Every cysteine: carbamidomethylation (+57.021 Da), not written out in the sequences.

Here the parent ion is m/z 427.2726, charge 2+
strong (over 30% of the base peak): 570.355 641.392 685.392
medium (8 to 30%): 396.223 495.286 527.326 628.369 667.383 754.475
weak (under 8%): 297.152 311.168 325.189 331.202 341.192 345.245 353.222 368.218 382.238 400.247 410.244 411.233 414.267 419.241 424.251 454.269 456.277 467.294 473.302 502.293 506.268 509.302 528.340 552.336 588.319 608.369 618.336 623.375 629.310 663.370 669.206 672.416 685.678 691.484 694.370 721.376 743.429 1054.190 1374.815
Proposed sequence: VIAPQVVK
Confidence: 99%
Theoretical neutral mass: 852.5433 Da | Intensity explained: 47% | Bond coverage: 6 of 7 | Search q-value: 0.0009 | Source protein: Thioredoxin domain-containing protein (PDIGIT_LOCUS15277, A0A9W4UV69) | Taxon: Periconia digitata | Observed mass: 852.531 Da | Residues whose order the peaks leave open: V7-K8
Annotated peaks: y3 at 345.245; y4 at 473.302; y5 at 570.355; y6 at 641.392; y7 at 754.475; b5 at 509.302; b6 at 608.369; y4-17 at 456.277; int(APQ) at 297.152; int(PQVV) at 424.251

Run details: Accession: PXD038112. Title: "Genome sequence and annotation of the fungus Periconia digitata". In terms of species, the sample is from Periconia digitata. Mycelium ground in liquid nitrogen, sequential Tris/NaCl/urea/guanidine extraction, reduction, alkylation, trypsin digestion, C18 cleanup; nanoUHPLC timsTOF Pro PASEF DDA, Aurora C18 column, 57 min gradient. Sample details: strain: Y3 (CNCM I-4278); material: mycelium. Proteins were proteolysed with trypsin. Spectrometer: timsTOF Pro.